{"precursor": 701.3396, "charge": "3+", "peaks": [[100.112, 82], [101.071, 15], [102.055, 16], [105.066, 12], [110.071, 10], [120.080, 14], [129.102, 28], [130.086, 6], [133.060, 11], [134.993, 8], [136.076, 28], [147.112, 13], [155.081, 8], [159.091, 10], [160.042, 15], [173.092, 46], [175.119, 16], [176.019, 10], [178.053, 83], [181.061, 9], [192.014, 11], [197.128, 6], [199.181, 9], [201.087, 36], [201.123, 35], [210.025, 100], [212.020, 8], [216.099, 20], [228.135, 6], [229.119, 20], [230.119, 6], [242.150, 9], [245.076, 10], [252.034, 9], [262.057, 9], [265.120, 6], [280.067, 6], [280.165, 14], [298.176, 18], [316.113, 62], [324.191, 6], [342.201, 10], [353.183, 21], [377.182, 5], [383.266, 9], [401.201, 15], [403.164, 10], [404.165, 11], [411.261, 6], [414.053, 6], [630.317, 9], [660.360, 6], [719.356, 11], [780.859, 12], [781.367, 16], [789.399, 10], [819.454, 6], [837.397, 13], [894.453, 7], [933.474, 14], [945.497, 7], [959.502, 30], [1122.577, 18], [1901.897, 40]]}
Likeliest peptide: AEDILDADHYGLEEVKER (0.99)
Formula: C90H140N24O34
Precursor mass error: +0.3 ppm
Explained intensity: 33%
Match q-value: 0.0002
Precursor neutral mass: 2100.997 Da
Residues the ladder does not order: A1-E2, D6-D8, G11-L12, E14-E17
Identified fragments:
102.055: imm E
110.071: imm H
136.076: imm Y
173.092: a2
175.119: y1
201.087: b2
316.113: b3
342.201: DIL internal
630.317: y10++
660.360: y5
780.859: y13++
781.367: y13++ isotope
789.399: y6
837.397: y14++
959.502: y8
1122.577: y9
1901.897: y16

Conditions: Proteolysis: trypsin. Mass spectrometer used: Orbitrap Fusion. Charge deconvolution was applied to those fragments whose charge was readable.